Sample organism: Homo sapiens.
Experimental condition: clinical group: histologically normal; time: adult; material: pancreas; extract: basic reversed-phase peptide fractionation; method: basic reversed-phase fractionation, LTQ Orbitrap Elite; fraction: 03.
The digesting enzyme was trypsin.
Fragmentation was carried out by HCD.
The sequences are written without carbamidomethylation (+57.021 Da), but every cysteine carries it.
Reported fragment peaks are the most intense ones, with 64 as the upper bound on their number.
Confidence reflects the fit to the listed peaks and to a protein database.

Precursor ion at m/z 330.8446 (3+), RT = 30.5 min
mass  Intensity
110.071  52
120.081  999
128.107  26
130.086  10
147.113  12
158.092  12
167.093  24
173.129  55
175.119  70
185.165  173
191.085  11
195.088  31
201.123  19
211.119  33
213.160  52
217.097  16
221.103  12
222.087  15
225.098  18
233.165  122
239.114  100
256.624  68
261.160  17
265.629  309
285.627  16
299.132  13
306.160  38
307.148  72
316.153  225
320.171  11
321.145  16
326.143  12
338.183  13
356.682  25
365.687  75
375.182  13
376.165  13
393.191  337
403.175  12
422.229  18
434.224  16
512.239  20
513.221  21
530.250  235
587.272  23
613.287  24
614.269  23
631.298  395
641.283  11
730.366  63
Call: FLVTHSMR (confidence 99%)
Molecular formula: C44H71N13O11S; Calculated mass: 989.5117 Da; Share of listed intensity explained: 94%; From protein: Protein disulfide-isomerase A2 (PDIA2, Q13087); Protein positions: 250-257; Protein's organism: Homo sapiens; Precursor neutral mass: 989.512 Da
Peaks accounted for:
120.081,imm. F
631.298,y5
393.191,y3
265.629,y4(2+)
530.250,y4
316.153,y5(2+)
185.165,int(LV-28)
233.165,a2
239.114,int(TH)
365.687,y6(2+)
307.148,y5-18(2+)
175.119,y1
256.624,y4-18(2+)
730.366,y6
173.129,int(VT-28)
110.071,imm. H
213.160,int(LV)
306.160,y2
211.119,int(TH-28)
356.682,y6-18(2+)
613.287,y5-18
614.269,y5-17
513.221,y4-17
512.239,y4-18
201.123,int(VT)
225.098,int(HS)
422.229,y7(2+)
261.160,b2
375.182,y3-18
376.165,y3-17
338.183,int(VTH)
221.103,int(TH-18)
326.143,int(THS)
158.092,y1-17
320.171,int(VTH-18)